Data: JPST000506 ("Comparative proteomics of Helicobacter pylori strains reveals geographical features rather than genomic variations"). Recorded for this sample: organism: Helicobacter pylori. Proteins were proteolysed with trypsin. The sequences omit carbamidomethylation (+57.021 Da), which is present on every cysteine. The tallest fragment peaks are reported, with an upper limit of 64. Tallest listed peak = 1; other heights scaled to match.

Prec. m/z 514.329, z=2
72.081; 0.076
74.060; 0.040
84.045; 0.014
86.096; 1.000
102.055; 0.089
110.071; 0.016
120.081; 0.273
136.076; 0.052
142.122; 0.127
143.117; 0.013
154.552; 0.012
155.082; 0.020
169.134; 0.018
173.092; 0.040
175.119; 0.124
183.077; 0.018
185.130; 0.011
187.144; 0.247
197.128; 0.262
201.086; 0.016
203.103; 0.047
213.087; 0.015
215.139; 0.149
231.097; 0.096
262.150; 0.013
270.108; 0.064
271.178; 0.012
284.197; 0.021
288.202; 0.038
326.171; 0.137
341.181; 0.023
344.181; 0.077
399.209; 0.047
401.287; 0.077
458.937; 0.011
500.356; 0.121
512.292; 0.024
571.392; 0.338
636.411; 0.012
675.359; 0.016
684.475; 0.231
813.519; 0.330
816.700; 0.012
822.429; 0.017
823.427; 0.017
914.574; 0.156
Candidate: ITEIAVLLR
Est. probability: 99%
Theoretical neutral mass: 1026.6437 Da
Intensity explained: 81%
Backbone bonds with an ion: 8 of 8
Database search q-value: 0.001
Source protein: Large ribosomal subunit protein uL13 (rplM, P56038)
Taxon: Helicobacter pylori
Neutral mass: 1026.643 Da
Peptide ends: one end was not made by the enzyme
Residues the ladder does not order: none
Interpreted peaks:
175.119: y1
288.202: y2
401.287: y3
500.356: y4
571.392: y5
684.475: y6
813.519: y7
914.574: y8
215.139: b2
344.181: b3
271.178: y2-NH3
197.128: b2-H2O
326.171: b3-H2O
187.144: a2
185.130: int IA
203.103: int TE-CO
213.087: int TE-H2O
231.097: int TE
284.197: int IAV
72.081: imm V
74.060: imm T
84.045: imm E-H2O
86.096: imm L/I
102.055: imm E